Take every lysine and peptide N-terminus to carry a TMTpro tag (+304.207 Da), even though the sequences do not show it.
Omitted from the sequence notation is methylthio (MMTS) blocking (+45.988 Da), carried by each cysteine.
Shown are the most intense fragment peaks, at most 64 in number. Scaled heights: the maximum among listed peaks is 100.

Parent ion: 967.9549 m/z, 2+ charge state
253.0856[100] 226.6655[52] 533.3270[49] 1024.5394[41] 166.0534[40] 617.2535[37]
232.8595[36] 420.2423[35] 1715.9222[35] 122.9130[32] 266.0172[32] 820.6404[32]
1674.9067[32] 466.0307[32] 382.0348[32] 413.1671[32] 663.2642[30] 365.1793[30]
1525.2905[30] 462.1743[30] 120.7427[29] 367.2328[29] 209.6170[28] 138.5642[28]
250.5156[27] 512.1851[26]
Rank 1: DIWFGTPEGEFVSM[Oxidation]
Match probability: 85%
Chemical formula: C83[13C]7H128N16[15N]2O27S; Calculated monoisotopic mass: 1933.9093 Da; Intensity explained: 32%; Cleavages seen: 5 of 13; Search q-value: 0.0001; Species: Homo sapiens; Stretches of unproven order: W3-T6, P7-V12
Fragment annotation:
253.0856[100][y2] 226.6655[52][?] 533.3270[49][b2] 1024.5394[41][b6] 166.0534[40][y1] 617.2535[37][?]
232.8595[36][?] 420.2423[35][b1] 1715.9222[35][?] 122.9130[32][?] 266.0172[32][?] 820.6404[32][?]
1674.9067[32][?] 466.0307[32][?] 382.0348[32][?] 413.1671[32][int(PEGE)] 663.2642[30][?] 365.1793[30][?]
1525.2905[30][?] 462.1743[30][?] 120.7427[29][?] 367.2328[29][?] 209.6170[28][?] 138.5642[28][?]
250.5156[27][?] 512.1851[26][?]

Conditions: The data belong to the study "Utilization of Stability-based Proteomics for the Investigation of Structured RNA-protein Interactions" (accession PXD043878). The sample is from Homo sapiens. The sample: strain: LNCaP; material: nuclear lysate. Cleavage enzyme: trypsin. Instrument = Orbitrap Exploris 480; fragmentation = HCD.